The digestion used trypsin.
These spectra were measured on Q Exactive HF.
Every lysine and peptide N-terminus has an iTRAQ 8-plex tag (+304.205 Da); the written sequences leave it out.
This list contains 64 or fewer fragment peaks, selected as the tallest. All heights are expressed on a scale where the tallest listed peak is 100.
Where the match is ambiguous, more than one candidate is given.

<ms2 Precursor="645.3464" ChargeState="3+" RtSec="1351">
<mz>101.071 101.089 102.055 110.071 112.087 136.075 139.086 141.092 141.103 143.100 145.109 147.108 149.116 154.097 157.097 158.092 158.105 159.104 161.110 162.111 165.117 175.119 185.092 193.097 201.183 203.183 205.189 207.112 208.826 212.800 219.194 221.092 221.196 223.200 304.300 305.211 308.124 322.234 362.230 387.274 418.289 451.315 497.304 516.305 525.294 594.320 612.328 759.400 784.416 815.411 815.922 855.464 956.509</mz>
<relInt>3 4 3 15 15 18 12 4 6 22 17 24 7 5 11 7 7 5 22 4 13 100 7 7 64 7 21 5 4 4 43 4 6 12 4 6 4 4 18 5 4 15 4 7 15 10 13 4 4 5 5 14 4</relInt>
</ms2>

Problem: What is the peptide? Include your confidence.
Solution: GYSFTTTAEREIVR, 99%

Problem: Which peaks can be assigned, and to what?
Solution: y1 at 175.119, b1 at 362.230, imm(Y) at 136.075, imm(R-NH3) at 112.087, b2 at 525.294, y7-NH3 at 855.464, b3 at 612.328, b3-H2O at 594.320, y1-NH3 at 158.092, y4 at 516.305, cleaved tag at 305.211, y3 at 387.274, a2 at 497.304, y8-NH3 at 956.509, y6-NH3 at 784.416, b4 at 759.400, imm(E) at 102.055

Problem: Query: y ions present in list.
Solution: y1, y3 and y4.

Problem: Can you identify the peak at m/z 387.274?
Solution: It is y3 at m/z 387.274: the last 3 residues (IVR), charge 1+.